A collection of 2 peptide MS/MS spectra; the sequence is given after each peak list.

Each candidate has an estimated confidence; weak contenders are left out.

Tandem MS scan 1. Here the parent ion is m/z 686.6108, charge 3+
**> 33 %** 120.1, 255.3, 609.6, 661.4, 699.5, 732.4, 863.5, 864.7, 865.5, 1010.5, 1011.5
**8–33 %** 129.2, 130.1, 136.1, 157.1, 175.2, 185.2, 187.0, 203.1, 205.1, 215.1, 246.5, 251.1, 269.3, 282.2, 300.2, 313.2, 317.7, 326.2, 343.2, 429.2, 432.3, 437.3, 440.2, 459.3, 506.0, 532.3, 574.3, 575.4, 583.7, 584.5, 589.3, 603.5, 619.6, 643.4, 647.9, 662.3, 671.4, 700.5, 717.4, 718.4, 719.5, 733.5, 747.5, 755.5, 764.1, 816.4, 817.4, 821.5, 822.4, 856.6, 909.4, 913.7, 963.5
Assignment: ECPSDECGAGVFMASHFDR
How sure: 0.90
Alternatives: nothing close
Fragment annotation:
175.2 y1
437.3 y3
574.3 y4
661.4 y5
732.4 y6
863.5 y7
1010.5 y8
506.0 y8 2+
619.6 y11 2+
647.9 y12 2+
764.1 y14 2+
821.5 y15 2+
864.7 y16 2+
913.7 y17 2+
609.6 y17 3+
532.3 b5
215.1 b2-H2O
589.3 b12-H2O 2+
205.1 a2
432.3 y7 2+ or y12 3+
699.5 y13 2+ or b14 2+
120.1 immonium F
662.3 y5 M+1
733.5 y6 M+1
1011.5 y8 M+1

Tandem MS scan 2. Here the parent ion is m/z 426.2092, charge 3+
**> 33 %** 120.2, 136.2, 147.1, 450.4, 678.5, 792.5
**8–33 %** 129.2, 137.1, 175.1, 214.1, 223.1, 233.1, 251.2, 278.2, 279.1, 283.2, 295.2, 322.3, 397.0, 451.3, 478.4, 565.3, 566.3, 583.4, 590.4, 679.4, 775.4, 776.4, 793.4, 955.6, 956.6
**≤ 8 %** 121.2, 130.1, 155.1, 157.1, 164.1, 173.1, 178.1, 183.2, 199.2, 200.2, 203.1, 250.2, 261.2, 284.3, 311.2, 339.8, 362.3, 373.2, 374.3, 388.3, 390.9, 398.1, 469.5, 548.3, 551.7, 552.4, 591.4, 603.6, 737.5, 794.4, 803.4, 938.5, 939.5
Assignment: ACFYNLDKFR
How sure: 0.90
Alternatives: nothing close
Fragment annotation:
322.3 y2
450.4 y3
565.3 y4
283.2 y4 2+
678.5 y5
339.8 y5 2+
792.5 y6
397.0 y6 2+
603.6 y9 2+
548.3 y4-NH3
775.4 y6-NH3
147.1 a2
175.1 b2 or y1
478.4 y7 2+ or b8 2+
955.6 y7 or b8
120.2 immonium F
136.2 immonium Y
451.3 y3 M+1
566.3 y4 M+1
679.4 y5 M+1
793.4 y6 M+1

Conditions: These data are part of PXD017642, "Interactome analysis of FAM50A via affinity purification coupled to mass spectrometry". Taxonomy: Homo sapiens. Sample details: strain: HEK-293T/17; material: cells, whole-cell extract; extract: streptavidin affinity purification, on-bead tryptic digest. Digested with trypsin. The instrument in this experiment was Orbitrap Fusion; ions were fragmented by HCD. Fragments were measured at unit resolution, so match them within 0.5 m/z.